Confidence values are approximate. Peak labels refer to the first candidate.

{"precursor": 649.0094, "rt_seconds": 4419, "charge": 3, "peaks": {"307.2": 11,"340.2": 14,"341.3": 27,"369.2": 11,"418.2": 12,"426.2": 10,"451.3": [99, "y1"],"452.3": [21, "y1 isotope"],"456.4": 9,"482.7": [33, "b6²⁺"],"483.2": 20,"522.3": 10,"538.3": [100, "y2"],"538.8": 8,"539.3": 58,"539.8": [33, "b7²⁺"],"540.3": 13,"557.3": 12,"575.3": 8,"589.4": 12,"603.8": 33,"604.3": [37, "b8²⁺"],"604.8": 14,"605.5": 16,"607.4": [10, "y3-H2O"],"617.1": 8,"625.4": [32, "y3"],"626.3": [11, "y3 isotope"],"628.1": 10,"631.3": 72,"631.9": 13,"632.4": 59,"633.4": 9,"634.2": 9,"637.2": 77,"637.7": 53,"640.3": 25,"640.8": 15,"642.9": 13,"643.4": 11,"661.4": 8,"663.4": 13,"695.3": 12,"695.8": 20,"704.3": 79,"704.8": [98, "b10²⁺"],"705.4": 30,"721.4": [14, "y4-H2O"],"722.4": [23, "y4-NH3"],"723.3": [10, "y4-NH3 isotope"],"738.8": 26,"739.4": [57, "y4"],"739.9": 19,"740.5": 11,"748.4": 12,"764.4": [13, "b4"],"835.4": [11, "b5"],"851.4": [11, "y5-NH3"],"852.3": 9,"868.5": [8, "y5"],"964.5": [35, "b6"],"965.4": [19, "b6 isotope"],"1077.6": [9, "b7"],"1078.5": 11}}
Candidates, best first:
1) (+304.21)-DSWAAELENSSK(+304.21) (99%)
Elemental formula: C72[13C]14H135N17[15N]4O29
Monoisotopic mass: 1944.0086 Da
Intensity explained: 42%
Bonds covered: 8 of 11
Neutral mass: 1944.006 Da

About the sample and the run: Sampled organism(s): Homo sapiens. Sample details: strain: Ramos; material: cells; extract: streptavidin enrichment of probe-labelled proteins (protein-directed ABPP); method: TMT multiplex, MS3, Orbitrap; multiplexed conditions: DMSO or competitors FWG-1A, FWG-1B, FWG-2A, FWG-2B (50 µM, 3 h) followed by alkyne probes FWG-3A, FWG-3B, FWG-4A, FWG-4B (10 µM, 1 h); fraction: 06. Digestion protease: trypsin. Precursor fragmentation: CID. Fragment masses are of low resolution, good to about 0.5 m/z.